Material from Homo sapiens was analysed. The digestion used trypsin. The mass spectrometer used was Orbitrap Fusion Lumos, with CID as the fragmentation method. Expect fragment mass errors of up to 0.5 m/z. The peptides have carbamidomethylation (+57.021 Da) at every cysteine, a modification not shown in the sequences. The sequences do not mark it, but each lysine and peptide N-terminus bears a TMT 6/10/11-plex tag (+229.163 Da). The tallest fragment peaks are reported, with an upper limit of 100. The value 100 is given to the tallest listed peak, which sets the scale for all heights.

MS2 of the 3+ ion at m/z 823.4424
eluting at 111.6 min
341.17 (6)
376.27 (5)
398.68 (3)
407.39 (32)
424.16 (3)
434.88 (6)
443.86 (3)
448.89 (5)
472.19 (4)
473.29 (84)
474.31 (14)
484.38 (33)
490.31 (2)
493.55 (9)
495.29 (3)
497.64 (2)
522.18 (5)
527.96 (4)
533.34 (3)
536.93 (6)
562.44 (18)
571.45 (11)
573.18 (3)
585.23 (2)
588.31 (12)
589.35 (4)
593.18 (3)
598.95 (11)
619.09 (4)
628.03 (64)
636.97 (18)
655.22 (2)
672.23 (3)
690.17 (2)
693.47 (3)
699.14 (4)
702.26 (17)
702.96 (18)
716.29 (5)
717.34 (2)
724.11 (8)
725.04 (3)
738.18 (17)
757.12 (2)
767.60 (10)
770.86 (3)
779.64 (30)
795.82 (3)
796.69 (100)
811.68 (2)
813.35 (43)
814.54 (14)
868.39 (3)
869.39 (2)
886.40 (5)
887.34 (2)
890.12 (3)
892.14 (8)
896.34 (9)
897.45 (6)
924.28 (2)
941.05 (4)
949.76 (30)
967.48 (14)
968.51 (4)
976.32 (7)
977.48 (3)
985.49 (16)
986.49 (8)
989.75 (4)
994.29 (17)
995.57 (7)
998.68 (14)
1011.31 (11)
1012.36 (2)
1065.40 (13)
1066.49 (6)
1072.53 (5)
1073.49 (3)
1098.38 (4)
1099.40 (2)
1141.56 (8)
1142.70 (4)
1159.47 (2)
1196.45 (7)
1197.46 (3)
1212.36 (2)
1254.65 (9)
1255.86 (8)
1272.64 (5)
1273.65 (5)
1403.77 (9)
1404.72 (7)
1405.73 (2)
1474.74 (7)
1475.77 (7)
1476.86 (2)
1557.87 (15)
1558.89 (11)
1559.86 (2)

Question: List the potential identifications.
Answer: ILESITVSSLMAT[+79.9663]PQDPK (confidence 0.99)

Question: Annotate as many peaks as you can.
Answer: y1 at 376.27 | y2 at 473.29 | y3 at 588.31 | y4 at 716.29 | y5 at 813.35 | y5^2+ at 407.39 | y6 at 994.29 | y7 at 1065.40 | y8 at 1196.45 | y8^2+ at 598.95 | y9^2+ at 655.22 | b3 at 585.23 | b4 at 672.23 | b6 at 886.40 | b7 at 985.49 | b8 at 1072.53 | b10 at 1272.64 | b10^2+ at 636.97 | b11 at 1403.77 | b11^2+ at 702.26 | b12 at 1474.74 | b12^2+ at 738.18 | b15^2+ at 941.05 | b16^2+ at 998.68 | y6-H3PO4 at 896.34 | y6-H2O at 976.32 | y7-H3PO4^2+ at 484.38 | b9-H2O at 1141.56 | b9-H2O^2+ at 571.45 | b10-H2O at 1254.65 | b10-H2O^2+ at 628.03 | b13-H3PO4 at 1557.87 | b13-H3PO4^2+ at 779.64 | b16-H3PO4^2+ at 949.76 | y7-H3PO4 or b7-H2O at 967.48 | y2 M+1 at 474.31 | y3 M+1 at 589.35 | y4 M+1 at 717.34 | y5 M+1 at 814.54 | b6 M+1 at 887.34 | y6-H3PO4 M+1 at 897.45 | y6-H2O M+1 at 977.48 | b7 M+1 at 986.49 | y7 M+1 at 1066.49 | b8 M+1 at 1073.49 | b9-H2O M+1 at 1142.70 | y8 M+1 at 1197.46 | b10 M+1 at 1273.65 | b11 M+1 at 1404.72 | b12 M+1 at 1475.77 | b13-H3PO4 M+1 at 1558.89

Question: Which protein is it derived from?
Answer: Inner centromere protein (INCENP, Q9NQS7), residues 227 to 244.

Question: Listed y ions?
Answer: y1, y2, y3, y4, y5, y6, y7, y8 and y9.

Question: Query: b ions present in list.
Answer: b3, b4, b6, b7, b8, b10, b11, b12, b15 and b16.